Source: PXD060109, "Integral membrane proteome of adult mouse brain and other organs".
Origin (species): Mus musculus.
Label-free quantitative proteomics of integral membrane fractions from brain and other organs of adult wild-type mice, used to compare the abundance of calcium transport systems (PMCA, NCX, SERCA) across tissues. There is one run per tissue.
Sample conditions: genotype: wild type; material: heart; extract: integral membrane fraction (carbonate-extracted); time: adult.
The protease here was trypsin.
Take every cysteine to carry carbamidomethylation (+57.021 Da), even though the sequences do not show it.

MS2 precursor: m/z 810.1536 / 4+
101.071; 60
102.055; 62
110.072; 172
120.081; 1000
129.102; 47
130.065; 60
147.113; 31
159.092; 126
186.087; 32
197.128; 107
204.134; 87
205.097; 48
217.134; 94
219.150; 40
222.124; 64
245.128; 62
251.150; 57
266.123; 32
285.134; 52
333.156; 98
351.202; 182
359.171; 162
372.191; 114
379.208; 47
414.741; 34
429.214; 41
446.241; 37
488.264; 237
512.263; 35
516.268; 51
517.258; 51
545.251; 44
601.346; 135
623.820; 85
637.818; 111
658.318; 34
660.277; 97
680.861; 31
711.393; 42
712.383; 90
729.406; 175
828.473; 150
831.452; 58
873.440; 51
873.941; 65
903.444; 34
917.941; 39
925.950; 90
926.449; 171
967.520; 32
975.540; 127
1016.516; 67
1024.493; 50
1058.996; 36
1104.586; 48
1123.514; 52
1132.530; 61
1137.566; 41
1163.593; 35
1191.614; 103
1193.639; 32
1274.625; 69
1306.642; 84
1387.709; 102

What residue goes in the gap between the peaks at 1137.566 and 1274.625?
Gap: 137.059 | Match: histidine (H) | Residue mass: 137.059

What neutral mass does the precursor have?
3236.585 Da, found by subtracting 1.00728 from the m/z and multiplying the difference by 4.

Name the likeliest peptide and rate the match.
{"(-17.03)-QIFGQTTIHQHIPFNWDSEFVQLHFGK": "firm"}

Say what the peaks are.
120.081 is imm F, 488.264 is y4, 351.202 is y3, 729.406 is y6, 110.072 is imm H, 926.449 is y15^2 isotope, 359.171 is internal PFN, 828.473 is y7, 601.346 is y5, 975.540 is y8, 159.092 is imm W, 372.191 is b3, 637.818 is b11^2, 197.128 is a2, 1191.614 is y10, 1387.709 is b12, 333.156 is internal FGQ, 660.277 is internal PFNWD, 217.134 is internal PF-28, 925.950 is y15^2, 712.383 is y6-17, 204.134 is y2, 1306.642 is y11, 1274.625 is b11, 873.941 is b15^2 isotope, 102.055 is imm E, 245.128 is internal PF, 101.071 is imm Q, 251.150 is internal IH, 285.134 is internal HF, 1123.514 is b19-17^2, 516.268 is internal IHQH, 873.440 is b15^2, 205.097 is internal FG, 1104.586 is y9, 379.208 is internal IHQ, 129.102 is y1-18, 545.251 is internal PFNW, 1137.566 is b10, 429.214 is b4, 446.241 is internal IFGQ, 1058.996 is b18-17^2, 658.318 is b6, 414.741 is y7^2, 186.087 is internal GQ, 266.123 is internal HQ, 147.113 is y1

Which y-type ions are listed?
y1, y2, y3, y4, y5, y6, y7, y8, y9, y10, y11 and y15.